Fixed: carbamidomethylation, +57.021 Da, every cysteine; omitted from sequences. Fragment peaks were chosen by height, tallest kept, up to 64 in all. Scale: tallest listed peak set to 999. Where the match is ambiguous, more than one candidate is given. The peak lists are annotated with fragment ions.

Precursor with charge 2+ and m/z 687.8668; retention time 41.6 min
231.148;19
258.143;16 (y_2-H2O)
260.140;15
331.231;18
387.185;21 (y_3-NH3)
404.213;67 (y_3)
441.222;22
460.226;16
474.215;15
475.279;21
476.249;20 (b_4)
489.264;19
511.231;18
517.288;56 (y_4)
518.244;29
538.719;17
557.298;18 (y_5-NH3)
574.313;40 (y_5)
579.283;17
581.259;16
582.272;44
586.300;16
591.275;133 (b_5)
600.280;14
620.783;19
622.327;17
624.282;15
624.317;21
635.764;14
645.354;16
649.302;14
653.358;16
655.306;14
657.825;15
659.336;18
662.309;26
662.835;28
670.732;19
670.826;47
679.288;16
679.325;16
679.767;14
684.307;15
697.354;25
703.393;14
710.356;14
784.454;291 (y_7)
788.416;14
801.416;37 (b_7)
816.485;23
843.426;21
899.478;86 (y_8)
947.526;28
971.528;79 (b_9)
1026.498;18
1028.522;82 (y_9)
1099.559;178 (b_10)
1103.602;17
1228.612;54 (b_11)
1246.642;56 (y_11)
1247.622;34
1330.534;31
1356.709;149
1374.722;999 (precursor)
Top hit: KFAEDPLGLQEK
Confidence: firm, 99%
Mods: none
Calculated mass: 1373.7191 Da
Precursor mass error: -0.0 ppm
Intensity explained: 68%
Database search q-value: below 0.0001
Measured neutral mass: 1373.719 Da
Order not shown by the fragments: F2-A3, P6-L7

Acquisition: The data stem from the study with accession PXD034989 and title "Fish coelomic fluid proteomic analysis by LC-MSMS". For digestion, trypsin was used. Which instrument? timsTOF Pro.